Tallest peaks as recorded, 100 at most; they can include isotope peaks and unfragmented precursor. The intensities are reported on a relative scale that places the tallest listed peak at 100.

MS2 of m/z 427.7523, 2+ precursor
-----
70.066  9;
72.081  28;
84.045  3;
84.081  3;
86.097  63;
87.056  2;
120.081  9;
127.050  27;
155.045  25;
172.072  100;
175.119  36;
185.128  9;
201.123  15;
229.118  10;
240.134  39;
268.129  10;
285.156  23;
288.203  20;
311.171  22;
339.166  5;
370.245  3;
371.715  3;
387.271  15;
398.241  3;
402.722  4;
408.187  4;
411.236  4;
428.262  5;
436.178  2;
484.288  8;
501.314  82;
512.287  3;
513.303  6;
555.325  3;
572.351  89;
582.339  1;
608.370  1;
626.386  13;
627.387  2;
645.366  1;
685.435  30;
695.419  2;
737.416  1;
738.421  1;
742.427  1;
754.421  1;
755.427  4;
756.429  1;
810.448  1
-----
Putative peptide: VELSQLR(+10.01)
Confidence in the match: 70%
Labelled peaks: imm V = 72.08 | imm E-18 = 84.05 | imm L/I = 86.10 | y1 = 185.13 | a2 = 201.12 | b2 = 229.12 | y4 = 513.30 | y5-18 = 608.37 | y5 = 626.39 | y5 iso1 = 627.39 | y6-18 = 737.42 | y6-18 iso1 = 738.42 | y6 = 755.43 | y6 iso1 = 756.43

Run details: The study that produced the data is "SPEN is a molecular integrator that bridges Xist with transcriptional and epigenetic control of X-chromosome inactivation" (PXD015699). Sample organism: Mus musculus. Conditions of this sample: material: nuclear extract; extract: GFP-trap immunoprecipitate. Digestion enzyme: trypsin. Run on Q Exactive HF-X, fragmented with HCD.